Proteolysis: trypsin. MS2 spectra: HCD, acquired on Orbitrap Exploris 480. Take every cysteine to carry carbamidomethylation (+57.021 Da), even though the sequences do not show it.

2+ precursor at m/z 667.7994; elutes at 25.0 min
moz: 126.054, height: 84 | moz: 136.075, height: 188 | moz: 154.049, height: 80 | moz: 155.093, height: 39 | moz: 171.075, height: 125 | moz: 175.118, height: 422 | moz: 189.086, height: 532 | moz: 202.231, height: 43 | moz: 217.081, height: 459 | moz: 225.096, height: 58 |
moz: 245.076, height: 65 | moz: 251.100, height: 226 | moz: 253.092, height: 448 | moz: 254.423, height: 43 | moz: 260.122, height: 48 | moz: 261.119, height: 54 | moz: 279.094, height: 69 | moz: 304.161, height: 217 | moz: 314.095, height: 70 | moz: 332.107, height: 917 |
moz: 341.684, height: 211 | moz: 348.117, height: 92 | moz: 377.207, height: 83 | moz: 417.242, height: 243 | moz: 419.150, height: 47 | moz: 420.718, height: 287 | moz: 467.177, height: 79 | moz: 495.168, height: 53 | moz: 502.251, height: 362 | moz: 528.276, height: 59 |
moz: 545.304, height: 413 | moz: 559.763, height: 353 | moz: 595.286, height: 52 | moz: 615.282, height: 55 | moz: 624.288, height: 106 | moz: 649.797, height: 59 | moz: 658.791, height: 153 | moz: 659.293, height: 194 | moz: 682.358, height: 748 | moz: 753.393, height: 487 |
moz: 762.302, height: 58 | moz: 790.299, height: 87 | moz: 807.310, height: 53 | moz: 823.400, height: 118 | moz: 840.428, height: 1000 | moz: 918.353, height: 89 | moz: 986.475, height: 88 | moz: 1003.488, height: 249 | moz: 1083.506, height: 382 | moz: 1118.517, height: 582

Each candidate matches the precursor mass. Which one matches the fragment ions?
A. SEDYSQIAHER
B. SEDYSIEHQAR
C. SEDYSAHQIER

Chosen: C (SEDYSAHQIER). b and y ions that find a matching peak: 14 for A, 13 for B and 20 for C.

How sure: very strong
Annotated peaks: 175.118 (y1) | 304.161 (y2) | 417.242 (y3) | 545.304 (y4) | 682.358 (y5) | 341.684 (y5++) | 753.393 (y6) | 377.207 (y6++) | 840.428 (y7) | 420.718 (y7++) | 1003.488 (y8) | 502.251 (y8++) | 1118.517 (y9) | 559.763 (y9++) | 624.288 (y10++) | 217.081 (b2) | 332.107 (b3) | 495.168 (b4) | 790.299 (b7) | 918.353 (b8) | 528.276 (y4-NH3) | 823.400 (y7-NH3) | 986.475 (y8-NH3) | 615.282 (y10-H2O++) | 314.095 (b3-H2O) | 189.086 (a2) | 467.177 (a4) | 762.302 (a7) | 658.791 (precursor-H2O++) | 659.293 (precursor-NH3++) | 245.076 (ED internal) | 251.100 (YS internal) | 279.094 (DY internal) | 136.075 (Imm-Y)